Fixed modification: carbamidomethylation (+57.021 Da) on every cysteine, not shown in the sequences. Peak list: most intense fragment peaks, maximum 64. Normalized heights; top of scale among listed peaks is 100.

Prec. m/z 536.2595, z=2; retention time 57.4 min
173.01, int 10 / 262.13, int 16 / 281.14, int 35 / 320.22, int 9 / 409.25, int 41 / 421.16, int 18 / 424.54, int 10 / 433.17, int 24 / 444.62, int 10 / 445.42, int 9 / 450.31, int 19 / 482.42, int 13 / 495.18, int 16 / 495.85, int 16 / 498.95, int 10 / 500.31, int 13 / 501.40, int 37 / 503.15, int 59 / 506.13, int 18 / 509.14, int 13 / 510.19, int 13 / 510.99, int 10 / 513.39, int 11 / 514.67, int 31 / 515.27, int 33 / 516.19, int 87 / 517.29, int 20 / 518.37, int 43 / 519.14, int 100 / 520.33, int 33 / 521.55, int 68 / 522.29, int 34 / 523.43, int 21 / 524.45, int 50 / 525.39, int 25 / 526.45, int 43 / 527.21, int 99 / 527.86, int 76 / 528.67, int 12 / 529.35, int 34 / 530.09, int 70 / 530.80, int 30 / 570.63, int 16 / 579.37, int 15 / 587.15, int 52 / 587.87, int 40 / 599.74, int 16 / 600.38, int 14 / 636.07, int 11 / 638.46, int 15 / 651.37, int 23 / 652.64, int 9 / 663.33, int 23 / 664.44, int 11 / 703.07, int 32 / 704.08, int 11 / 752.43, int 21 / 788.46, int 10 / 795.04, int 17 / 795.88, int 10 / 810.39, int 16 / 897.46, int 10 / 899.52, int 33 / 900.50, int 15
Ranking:
#1 [Carbamyl]-EFTLEFSR	probable, 85%
Mods: carbamylation on the N-terminus; Formula: C48H70N12O16; Bond coverage: 6 of 7; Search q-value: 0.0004; Precursor neutral mass: 1070.504 Da; Residues the ladder does not order: L4-E5
Ions assigned: 262.13 y2 | 409.25 y3 | 651.37 y5 | 752.43 y6 | 899.52 y7 | 450.31 y7 2+ | 173.01 b1 | 320.22 b2 | 421.16 b3 | 663.33 b5 | 810.39 b6 | 897.46 b7 | 527.21 parent-H2O 2+ | 664.44 b5 isotope | 900.50 y7 isotope

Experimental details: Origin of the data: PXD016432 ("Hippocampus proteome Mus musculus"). The sample was prepared from Mus musculus. The peptides result from digestion with trypsin. Instrument used: Orbitrap Fusion ETD. Fragmentation used: CID. The fragment scans are low resolution (about ±0.5 m/z).